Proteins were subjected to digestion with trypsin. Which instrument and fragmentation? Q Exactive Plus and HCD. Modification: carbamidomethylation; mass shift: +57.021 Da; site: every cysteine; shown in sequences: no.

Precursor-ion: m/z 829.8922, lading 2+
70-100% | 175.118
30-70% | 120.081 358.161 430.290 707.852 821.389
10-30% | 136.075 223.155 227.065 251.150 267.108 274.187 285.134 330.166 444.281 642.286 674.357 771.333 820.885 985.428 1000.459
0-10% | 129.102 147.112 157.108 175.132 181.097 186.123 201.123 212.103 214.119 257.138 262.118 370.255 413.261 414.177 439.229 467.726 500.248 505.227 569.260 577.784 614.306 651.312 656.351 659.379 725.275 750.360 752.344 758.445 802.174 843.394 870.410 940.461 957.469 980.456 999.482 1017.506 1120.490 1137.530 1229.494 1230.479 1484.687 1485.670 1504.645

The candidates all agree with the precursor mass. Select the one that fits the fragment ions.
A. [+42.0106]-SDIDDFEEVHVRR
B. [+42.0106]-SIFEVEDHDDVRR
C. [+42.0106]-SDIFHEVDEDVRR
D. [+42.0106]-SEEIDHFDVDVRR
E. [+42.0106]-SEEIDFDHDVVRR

C = [+42.0106]-SDIFHEVDEDVRR.

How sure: 99%
Assignments: 175.118 -> y1+; 430.290 -> y3+; 674.357 -> y5+; 1017.506 -> y8+; 577.784 -> y9++; 651.312 -> y10++; 707.852 -> y11++; 358.161 -> b3+; 505.227 -> b4+; 642.286 -> b5+; 771.333 -> b6+; 870.410 -> b7+; 985.428 -> b8+; 1229.494 -> b10+; 1484.687 -> b12+; 157.108 -> y1-H2O+; 413.261 -> y3-NH3+; 656.351 -> y5-H2O+; 999.482 -> y8-H2O+; 1000.459 -> y8-NH3+; 500.248 -> y8-H2O++; 1137.530 -> y9-NH3+; 569.260 -> y9-NH3++; 227.065 -> b2-H2O+; 330.166 -> a3+; 820.885 -> precursor-H2O++; 821.389 -> precursor-NH3++; 257.138 -> internal FH-CO; 267.108 -> internal HE; 285.134 -> internal FH; 414.177 -> internal FHE; 120.081 -> imm. F